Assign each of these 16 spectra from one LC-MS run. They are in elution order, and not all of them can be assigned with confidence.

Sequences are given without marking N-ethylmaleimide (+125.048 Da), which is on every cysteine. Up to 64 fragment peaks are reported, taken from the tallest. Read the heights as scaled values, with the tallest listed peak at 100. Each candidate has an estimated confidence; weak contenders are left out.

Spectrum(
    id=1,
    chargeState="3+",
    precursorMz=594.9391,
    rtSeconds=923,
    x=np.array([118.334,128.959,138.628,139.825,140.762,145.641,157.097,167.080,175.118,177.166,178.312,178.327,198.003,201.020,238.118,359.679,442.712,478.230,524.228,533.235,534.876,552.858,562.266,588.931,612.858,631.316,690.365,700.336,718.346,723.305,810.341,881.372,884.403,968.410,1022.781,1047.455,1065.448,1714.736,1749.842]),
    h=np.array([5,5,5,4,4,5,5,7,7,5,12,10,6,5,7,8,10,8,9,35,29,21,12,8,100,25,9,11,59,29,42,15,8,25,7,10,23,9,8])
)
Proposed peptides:
#1 RASASSASPSASGSSEGMR - 90%
Theoretical neutral mass: 1781.7962 Da
Precursor mass error: -0.4 ppm
Fragment ions:
175.118 → y1
359.679 → b8²⁺
442.712 → b10-H2O²⁺
478.230 → b11-H2O²⁺
524.228 → y11-H2O²⁺
533.235 → y11²⁺
588.931 → p-H2O³⁺
631.316 → b7
700.336 → b8-H2O
718.346 → b8
723.305 → y7
810.341 → y8
881.372 → y9
968.410 → y10
1047.455 → y11-H2O
1065.448 → y11

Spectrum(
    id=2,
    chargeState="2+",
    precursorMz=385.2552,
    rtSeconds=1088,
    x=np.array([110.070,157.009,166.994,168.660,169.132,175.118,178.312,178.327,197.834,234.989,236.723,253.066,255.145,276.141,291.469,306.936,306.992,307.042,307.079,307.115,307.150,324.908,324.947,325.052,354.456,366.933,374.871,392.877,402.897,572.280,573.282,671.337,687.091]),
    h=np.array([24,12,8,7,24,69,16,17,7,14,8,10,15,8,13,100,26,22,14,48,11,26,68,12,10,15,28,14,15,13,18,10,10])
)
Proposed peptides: no reliable match

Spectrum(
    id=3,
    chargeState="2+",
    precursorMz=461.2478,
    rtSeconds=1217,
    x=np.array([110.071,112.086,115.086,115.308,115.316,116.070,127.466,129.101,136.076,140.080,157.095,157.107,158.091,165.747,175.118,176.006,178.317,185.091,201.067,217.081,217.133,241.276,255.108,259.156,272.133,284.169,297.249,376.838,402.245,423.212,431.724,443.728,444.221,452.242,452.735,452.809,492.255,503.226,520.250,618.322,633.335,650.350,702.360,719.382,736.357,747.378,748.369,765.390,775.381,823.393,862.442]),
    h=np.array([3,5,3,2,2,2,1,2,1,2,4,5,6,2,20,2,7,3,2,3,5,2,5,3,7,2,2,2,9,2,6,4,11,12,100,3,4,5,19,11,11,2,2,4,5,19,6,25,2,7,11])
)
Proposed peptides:
#1 RFSELNR - 65%
Fragment ions:
112.086 → R-NH3 immonium
157.107 → y1-H2O
158.091 → y1-NH3
175.118 → y1
217.081 → int SE
272.133 → y2-NH3
402.245 → y3
452.242 → p-H2O²⁺
452.735 → p-NH3²⁺
492.255 → a4
503.226 → b4-NH3
520.250 → b4
618.322 → y5
633.335 → b5
719.382 → a6
747.378 → b6
748.369 → y6-NH3
765.390 → y6

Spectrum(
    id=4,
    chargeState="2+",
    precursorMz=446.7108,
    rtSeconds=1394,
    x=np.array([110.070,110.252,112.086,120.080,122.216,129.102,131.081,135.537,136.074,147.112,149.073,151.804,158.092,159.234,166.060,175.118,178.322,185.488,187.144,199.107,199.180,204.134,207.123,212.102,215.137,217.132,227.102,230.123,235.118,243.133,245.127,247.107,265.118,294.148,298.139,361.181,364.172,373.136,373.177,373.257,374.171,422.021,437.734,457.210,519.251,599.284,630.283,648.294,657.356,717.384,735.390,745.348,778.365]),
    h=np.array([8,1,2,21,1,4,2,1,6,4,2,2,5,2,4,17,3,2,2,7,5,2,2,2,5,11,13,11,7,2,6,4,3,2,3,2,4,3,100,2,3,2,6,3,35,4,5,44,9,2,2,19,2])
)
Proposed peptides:
#1 FPEASADR - 80%
Fragment ions:
112.086 → R-NH3 immonium
120.080 → F immonium
158.092 → y1-NH3
175.118 → y1
199.107 → int PE-CO
217.132 → a2
227.102 → int PE
245.127 → b2
298.139 → int PEA
361.181 → y3
364.172 → y7-H2O²⁺
373.177 → y7²⁺
374.171 → b3
519.251 → y5
630.283 → y6-H2O
648.294 → y6
745.348 → y7

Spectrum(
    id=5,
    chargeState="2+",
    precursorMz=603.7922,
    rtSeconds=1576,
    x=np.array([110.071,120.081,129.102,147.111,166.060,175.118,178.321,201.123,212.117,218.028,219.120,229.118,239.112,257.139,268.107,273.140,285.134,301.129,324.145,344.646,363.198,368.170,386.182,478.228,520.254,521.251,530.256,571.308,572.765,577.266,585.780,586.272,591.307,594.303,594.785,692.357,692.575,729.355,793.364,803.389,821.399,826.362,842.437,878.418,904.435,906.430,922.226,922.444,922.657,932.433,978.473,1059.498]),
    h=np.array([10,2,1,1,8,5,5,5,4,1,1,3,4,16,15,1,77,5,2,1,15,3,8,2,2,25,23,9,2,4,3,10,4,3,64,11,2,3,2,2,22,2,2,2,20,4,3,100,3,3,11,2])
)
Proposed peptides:
#1 FHTETLDTSR - 98%
Theoretical neutral mass: 1205.5677 Da
Precursor mass error: +1.8 ppm
Fragment ions:
110.071 → H immonium
120.081 → F immonium
175.118 → y1
201.123 → int LD-CO
229.118 → int LD
239.112 → int HT
257.139 → a2
285.134 → b2
363.198 → y3
368.170 → b3-H2O
386.182 → b3
478.228 → y4
521.251 → y9-H2O²⁺
530.256 → y9²⁺
591.307 → y5
594.785 → p-H2O²⁺
692.357 → y6
729.355 → b6
803.389 → y7-H2O
821.399 → y7
904.435 → y8-H2O
922.444 → y8
1059.498 → y9

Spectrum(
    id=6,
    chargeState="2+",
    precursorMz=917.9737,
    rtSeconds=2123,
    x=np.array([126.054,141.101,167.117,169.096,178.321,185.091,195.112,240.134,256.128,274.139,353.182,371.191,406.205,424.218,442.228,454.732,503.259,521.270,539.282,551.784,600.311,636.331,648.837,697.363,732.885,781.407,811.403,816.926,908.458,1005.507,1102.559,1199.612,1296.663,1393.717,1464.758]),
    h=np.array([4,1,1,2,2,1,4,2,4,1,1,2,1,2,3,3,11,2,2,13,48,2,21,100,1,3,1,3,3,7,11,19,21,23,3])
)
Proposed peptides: unidentified

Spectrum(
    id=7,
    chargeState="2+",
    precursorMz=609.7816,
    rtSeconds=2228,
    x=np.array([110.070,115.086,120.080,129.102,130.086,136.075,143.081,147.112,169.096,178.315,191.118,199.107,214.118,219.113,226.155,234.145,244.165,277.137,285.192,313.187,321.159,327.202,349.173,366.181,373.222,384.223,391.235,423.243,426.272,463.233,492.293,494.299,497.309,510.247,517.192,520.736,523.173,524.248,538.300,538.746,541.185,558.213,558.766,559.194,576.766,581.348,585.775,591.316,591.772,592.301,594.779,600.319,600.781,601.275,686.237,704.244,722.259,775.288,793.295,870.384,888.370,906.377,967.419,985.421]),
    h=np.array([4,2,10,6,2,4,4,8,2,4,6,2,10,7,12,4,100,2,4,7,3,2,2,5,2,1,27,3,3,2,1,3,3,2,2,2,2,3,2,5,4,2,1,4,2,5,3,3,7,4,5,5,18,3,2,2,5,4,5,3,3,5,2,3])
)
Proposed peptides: unknown

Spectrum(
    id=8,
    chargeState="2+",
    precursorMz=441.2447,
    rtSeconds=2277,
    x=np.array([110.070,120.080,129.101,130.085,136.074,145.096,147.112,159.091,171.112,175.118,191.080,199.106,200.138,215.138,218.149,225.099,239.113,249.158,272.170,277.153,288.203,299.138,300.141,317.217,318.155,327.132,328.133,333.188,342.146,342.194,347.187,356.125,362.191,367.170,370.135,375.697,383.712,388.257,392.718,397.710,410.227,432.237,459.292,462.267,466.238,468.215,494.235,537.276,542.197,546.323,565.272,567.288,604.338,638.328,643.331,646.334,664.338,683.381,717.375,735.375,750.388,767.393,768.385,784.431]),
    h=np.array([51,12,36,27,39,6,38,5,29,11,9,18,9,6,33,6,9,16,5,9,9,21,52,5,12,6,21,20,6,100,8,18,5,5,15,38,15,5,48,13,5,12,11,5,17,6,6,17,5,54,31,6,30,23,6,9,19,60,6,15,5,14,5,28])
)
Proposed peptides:
#1 HLNEAVAK - 50%
Fragment ions:
110.070 → H immonium
129.101 → y1-H2O
130.085 → y1-NH3
147.112 → y1
200.138 → y2-H2O
218.149 → y2
317.217 → y3
388.257 → y4
432.237 → p-H2O²⁺
466.238 → a4
494.235 → b4
537.276 → a5
565.272 → b5
646.334 → b6-H2O
664.338 → b6
735.375 → b7

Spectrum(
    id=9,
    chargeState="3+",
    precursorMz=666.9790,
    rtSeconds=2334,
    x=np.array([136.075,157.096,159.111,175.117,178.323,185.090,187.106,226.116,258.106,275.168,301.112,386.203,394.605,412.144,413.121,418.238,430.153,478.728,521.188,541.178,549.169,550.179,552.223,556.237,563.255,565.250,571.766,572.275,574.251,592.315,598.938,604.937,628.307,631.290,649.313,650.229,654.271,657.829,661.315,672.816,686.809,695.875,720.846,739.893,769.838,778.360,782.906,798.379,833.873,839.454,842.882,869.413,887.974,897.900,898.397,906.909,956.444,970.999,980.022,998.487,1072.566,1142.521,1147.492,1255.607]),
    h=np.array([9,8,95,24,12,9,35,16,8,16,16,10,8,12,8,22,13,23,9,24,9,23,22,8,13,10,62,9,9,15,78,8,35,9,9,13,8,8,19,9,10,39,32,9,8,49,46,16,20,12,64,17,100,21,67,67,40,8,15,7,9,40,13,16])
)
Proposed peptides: unidentified

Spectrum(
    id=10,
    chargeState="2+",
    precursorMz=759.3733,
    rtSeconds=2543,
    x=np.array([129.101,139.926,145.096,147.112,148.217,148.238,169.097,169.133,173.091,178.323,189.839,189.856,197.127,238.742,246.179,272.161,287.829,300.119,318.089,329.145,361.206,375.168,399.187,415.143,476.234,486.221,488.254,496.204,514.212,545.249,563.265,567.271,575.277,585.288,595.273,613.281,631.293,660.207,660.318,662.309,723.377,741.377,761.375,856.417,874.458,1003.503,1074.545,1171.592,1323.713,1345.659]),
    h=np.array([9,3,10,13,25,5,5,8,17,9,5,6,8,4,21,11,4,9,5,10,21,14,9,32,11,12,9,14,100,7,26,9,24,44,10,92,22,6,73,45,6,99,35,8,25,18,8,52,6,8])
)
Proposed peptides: no peptide assigned

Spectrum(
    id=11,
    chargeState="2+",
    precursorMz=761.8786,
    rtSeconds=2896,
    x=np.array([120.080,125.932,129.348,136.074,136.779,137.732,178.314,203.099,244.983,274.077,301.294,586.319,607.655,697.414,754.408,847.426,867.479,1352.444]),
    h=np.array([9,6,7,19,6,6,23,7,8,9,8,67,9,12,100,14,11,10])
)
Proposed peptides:
#1 FGYSSNIPAPPSASK - 60%
Fragment ions:
120.080 → F immonium
136.074 → Y immonium
586.319 → y6
754.408 → y8
867.479 → y9

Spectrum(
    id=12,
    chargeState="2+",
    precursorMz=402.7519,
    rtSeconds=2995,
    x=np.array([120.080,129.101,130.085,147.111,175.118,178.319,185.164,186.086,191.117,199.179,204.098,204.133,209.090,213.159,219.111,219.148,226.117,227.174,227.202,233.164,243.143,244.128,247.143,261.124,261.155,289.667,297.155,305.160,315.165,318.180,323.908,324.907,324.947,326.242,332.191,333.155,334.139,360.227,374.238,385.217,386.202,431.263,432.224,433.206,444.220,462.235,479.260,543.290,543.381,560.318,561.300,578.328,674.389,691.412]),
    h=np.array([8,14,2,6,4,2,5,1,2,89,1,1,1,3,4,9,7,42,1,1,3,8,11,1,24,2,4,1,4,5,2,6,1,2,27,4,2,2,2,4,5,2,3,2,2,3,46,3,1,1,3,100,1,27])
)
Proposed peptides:
#1 LLVFANK - 98%
Theoretical neutral mass: 803.4905 Da
Precursor mass error: -1.6 ppm
Fragment ions:
120.080 → F immonium
129.101 → y1-H2O
130.085 → y1-NH3
147.111 → y1
185.164 → int LV-CO
186.086 → int AN
191.117 → int FA-CO
199.179 → a2
213.159 → int LV
219.111 → int FA
219.148 → int VF-CO
227.174 → b2
243.143 → y2-H2O
244.128 → y2-NH3
247.143 → int VF
261.155 → y2
289.667 → y5²⁺
315.165 → y3-NH3
318.180 → int VFA
326.242 → b3
332.191 → y3
333.155 → int FAN
360.227 → int LVF
431.263 → int LVFA
432.224 → int VFAN
462.235 → y4-NH3
479.260 → y4
561.300 → y5-NH3
578.328 → y5
674.389 → y6-NH3
691.412 → y6

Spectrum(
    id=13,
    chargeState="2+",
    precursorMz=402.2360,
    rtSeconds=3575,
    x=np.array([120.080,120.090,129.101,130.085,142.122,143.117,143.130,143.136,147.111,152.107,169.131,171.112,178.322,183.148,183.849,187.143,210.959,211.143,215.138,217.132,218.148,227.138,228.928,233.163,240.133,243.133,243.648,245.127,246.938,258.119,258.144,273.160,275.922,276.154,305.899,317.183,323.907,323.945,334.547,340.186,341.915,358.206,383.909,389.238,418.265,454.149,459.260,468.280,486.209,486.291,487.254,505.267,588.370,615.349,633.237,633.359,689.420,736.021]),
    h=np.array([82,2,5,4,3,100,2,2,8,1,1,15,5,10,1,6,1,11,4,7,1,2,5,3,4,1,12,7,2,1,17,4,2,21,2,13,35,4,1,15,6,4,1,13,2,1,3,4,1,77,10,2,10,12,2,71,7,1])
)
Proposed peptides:
#1 GLFPLEK - 75%
Fragment ions:
120.080 → F immonium
129.101 → y1-H2O
130.085 → y1-NH3
143.117 → a2
147.111 → y1
171.112 → b2
183.148 → int PL-CO
211.143 → int PL
215.138 → int LE-CO
217.132 → int FP-CO
243.133 → int LE
243.648 → y4²⁺
245.127 → int FP
258.144 → y2-H2O
276.154 → y2
317.183 → y5²⁺
340.186 → int PLE
389.238 → y3
468.280 → y4-H2O
486.291 → y4
487.254 → int FPLE
615.349 → y5-H2O
633.359 → y5

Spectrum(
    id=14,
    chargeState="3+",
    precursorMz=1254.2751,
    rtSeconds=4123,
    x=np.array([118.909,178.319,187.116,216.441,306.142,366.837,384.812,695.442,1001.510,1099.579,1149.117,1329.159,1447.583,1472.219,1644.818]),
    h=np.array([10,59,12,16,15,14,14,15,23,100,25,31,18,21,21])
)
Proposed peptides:
#1 VTQGSGGSGSSAQMNDVPVGGLNREESLAGTFGVGGPGVK - 60%
Fragment ions:
306.142 → int GTF
1001.510 → y21²⁺
1099.579 → y23²⁺
1149.117 → y24²⁺
1329.159 → y27²⁺
1447.583 → b16-NH3
1472.219 → y30²⁺
1644.818 → y35²⁺

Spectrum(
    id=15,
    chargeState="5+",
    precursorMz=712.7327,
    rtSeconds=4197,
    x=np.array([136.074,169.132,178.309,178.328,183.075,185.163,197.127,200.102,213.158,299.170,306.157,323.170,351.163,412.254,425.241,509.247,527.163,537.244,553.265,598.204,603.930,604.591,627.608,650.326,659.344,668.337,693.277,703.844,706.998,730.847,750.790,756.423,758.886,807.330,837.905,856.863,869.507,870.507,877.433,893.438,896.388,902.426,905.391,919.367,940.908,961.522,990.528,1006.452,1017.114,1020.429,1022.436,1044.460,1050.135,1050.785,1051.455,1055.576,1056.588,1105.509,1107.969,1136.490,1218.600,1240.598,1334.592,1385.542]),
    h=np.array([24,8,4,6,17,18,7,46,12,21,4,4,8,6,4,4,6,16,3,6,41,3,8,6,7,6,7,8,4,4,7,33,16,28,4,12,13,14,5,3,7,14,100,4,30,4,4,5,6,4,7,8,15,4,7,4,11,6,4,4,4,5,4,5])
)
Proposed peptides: unassigned

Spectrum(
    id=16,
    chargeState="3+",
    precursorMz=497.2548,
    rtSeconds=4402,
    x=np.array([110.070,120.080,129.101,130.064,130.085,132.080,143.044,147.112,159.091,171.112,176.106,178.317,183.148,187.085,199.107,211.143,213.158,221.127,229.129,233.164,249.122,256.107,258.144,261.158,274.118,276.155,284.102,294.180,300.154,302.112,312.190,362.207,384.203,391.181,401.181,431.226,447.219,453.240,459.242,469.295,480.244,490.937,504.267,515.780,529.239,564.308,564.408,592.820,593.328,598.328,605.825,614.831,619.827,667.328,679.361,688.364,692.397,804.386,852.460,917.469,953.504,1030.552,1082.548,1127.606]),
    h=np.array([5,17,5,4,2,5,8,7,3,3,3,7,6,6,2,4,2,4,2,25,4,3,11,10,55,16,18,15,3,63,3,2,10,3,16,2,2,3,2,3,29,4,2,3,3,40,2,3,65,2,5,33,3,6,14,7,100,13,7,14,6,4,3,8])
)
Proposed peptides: no confident match
A peptide near this m/z would explain some peaks: IFTPILHYIDEK, 3+, precursor 496.94. Ions: y1 147.112, b2 261.158, y2 276.155, b3 362.207, y3 391.181, y4 504.267, y5 667.328, y6 804.386, y7 917.469, y8 1030.552, y9 1127.606

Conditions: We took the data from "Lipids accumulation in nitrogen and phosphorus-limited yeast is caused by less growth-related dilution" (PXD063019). Organisms in this study: Yarrowia lipolytica and Rhodotorula toruloides. Sample details: strain: IFO0880; material: cells; method: label-free data-dependent acquisition, Orbitrap Fusion Lumos. The proteins underwent trypsin digestion. Fragmentation method: HCD.